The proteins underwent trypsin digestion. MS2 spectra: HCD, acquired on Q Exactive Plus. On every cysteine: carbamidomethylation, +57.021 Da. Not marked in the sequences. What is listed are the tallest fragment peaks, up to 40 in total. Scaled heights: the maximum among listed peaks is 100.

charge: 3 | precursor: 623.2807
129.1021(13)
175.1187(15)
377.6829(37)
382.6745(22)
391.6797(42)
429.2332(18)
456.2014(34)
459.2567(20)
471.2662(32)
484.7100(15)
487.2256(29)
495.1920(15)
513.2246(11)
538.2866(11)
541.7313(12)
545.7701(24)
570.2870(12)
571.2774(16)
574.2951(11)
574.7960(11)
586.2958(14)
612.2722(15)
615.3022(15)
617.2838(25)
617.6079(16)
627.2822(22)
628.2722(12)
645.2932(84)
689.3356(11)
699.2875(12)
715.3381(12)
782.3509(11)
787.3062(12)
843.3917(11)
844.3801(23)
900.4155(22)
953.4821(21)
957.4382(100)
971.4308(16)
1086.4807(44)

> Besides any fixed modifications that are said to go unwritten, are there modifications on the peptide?
None to report.

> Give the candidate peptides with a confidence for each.
1. RSAGDASHEGGGAEDAAGPR	confident, 99%

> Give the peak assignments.
y1 (175.1187); b8-H2O++ (382.6745); b8++ (391.6797); b9++ (456.2014); y5 (471.2662); b10++ (484.7100); b5 (487.2256); b11++ (513.2246); b12++ (541.7313); y6 (586.2958); y13++ (612.2722); parent-NH3+++ (617.6079); b7-H2O (627.2822); b7-NH3 (628.2722); b7 (645.2932); b15++ (699.2875); y7 (715.3381); b8 (782.3509); y9 (843.3917); y10 (900.4155); y11 (957.4382); y12 (1086.4807)

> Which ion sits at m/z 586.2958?
m/z 586.2958 represents y6, namely the last 6 residues (DAAGPR), charge 1+.

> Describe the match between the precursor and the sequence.
Theory gives m/z 623.2808; the error is then -0.1 ppm.

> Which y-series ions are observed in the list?
y1, y5, y6, y7, y9, y10, y11, y12 and y13.

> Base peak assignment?
At m/z 957.4382: y11, corresponding to the last 11 residues (GGGAEDAAGPR), charge 1+.